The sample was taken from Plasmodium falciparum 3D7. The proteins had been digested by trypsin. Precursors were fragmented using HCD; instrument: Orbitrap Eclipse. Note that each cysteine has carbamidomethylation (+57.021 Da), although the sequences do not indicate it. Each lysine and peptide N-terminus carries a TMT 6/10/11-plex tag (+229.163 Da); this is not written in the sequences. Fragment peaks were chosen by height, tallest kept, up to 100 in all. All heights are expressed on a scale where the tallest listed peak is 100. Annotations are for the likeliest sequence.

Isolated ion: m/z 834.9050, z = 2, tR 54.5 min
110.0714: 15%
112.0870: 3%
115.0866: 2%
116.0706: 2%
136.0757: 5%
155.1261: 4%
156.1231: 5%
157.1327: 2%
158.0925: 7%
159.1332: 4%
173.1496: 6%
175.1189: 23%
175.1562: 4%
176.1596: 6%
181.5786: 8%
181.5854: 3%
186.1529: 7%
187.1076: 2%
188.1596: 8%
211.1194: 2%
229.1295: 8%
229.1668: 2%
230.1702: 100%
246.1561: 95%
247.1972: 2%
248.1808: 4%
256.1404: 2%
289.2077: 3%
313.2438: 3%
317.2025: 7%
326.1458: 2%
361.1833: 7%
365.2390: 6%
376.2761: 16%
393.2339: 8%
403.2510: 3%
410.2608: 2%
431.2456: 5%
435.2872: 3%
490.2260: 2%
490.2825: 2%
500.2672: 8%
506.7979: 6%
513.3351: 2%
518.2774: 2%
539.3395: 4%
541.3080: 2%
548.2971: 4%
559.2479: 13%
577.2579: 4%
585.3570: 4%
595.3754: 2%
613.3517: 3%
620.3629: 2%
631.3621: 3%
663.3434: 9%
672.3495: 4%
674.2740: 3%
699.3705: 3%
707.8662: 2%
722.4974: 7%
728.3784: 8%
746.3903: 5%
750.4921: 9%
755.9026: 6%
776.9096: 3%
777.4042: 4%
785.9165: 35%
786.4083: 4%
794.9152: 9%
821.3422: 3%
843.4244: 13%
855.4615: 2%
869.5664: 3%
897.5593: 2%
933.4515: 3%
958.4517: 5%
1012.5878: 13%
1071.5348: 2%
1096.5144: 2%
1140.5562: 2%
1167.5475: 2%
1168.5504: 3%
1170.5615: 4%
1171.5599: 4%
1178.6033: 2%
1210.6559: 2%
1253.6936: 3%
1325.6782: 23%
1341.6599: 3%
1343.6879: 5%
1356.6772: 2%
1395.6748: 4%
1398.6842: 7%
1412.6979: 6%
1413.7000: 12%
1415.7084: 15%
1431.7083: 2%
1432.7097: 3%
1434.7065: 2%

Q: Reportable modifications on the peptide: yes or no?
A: Affirmative: phosphorylation on S5.

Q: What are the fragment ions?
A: {"imm(R-17)": 112.0870, "imm(Y)": 136.0757, "y1-17": 158.0925, "y1": 175.1189, "y2-17": 229.1295, "cleaved tag": 230.1702, "y2": 246.1561, "y3": 361.1833, "a1": 365.2390, "b1": 393.2339, "y4": 490.2260, "b4^2": 506.7979, "b5-98^2": 541.3080, "y5-98": 559.2479, "internal KFD": 620.3629, "b7-98^2": 663.3434, "y6-98": 674.2740, "a2": 722.4974, "b2": 750.4921, "prec-98^2": 785.9165, "y7-98": 821.3422, "a3": 869.5664, "b3": 897.5593, "b4": 1012.5878, "y8-98": 1178.6033, "b6-98": 1210.6559, "b7-98": 1325.6782}

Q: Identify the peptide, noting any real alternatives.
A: YKFDS[Phospho]EDAR
Probability correct: 0.99

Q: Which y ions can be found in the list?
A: y1, y2, y3 and y4.

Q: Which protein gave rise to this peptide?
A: Vacuolar iron transporter (VIT, Q8I5I0), residues 136 to 144.

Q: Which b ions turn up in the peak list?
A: b1, b2, b3 and b4.